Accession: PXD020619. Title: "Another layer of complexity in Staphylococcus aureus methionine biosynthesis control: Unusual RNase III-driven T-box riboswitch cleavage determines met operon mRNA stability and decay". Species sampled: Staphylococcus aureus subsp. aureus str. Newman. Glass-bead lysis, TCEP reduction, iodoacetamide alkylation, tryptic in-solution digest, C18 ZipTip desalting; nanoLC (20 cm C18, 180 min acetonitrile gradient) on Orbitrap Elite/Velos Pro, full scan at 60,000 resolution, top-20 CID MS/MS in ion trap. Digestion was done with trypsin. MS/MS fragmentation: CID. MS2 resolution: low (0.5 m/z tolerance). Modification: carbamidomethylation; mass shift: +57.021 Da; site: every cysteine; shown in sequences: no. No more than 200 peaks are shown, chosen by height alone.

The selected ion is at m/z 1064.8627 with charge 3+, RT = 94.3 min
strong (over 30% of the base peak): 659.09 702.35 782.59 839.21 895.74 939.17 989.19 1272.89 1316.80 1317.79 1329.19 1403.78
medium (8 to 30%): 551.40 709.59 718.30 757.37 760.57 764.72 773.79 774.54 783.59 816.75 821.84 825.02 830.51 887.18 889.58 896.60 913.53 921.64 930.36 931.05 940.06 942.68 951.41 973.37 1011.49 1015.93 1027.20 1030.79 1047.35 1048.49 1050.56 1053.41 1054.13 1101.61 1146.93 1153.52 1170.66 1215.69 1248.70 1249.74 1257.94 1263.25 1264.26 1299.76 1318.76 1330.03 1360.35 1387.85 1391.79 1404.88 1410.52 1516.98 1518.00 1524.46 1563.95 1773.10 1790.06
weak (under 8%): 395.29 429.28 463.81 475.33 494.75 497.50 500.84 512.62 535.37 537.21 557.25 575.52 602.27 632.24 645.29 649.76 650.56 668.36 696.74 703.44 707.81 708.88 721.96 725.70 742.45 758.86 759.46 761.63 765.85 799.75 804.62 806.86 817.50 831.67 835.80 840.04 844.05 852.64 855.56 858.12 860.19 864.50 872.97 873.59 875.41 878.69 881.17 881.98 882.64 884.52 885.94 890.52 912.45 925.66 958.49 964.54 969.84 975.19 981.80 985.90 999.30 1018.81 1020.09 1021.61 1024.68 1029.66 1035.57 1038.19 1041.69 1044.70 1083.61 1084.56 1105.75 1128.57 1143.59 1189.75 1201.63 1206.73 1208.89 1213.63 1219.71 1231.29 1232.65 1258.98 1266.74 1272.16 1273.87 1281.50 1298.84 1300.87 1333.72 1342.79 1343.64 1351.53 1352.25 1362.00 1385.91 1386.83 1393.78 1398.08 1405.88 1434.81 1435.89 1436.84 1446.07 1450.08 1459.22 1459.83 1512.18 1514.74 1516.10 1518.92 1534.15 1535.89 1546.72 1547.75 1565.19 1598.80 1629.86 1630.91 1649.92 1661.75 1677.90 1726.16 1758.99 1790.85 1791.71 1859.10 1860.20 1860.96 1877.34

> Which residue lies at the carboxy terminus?
Lysine (K)

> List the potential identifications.
NNGGGHLNHSLFWELLSPNSEEKGTVVEK (high)

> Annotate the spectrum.
y5	575.52
y7 +KG	760.57
y8 +E	889.58
y10 +SE	1105.75
y11 +N	1219.71
y12 +P	1316.80
y13 +S	1403.78
y13^2+	702.35
y14 +L	1516.98
y15 +L	1629.86
y16 +E	1758.99
y20^2+	1146.93
y27^3+	989.19
y28^3+ +N	1027.20
b6	537.21
b11	1101.61
b11^2+	551.40
b12 +F	1248.70
b13 +W	1434.81
b13^2+	718.30
b14 +E	1563.95
b14^2+	782.59
b15^2+ +L	839.21
b16 +L	1790.06
b16^2+	895.74
b17^2+ +S	939.17
b25^2+	1360.35
y12-NH3	1299.76
y22-H2O^2+	1263.25
b18^3+ or y12^2+	659.09
y17^2+ or b27^3+	973.37
y7 iso1	761.63
y8 iso1	890.52
b12 iso1	1249.74
y12-NH3 iso1	1300.87
y12 iso1	1317.79
y13 iso1	1404.88
b13 iso1	1435.89
y15 iso1	1630.91

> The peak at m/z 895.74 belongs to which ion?
The peak at m/z 895.74 is the ion b16^2+, which here means the first 16 residues (NNGGGHLNHSLFWELL), charge 2+.

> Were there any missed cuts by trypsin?
It contains 1, located after K23.

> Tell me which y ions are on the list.
y5, y7, y8, y10, y11, y12, y13, y14, y15, y16, y20, y27 and y28.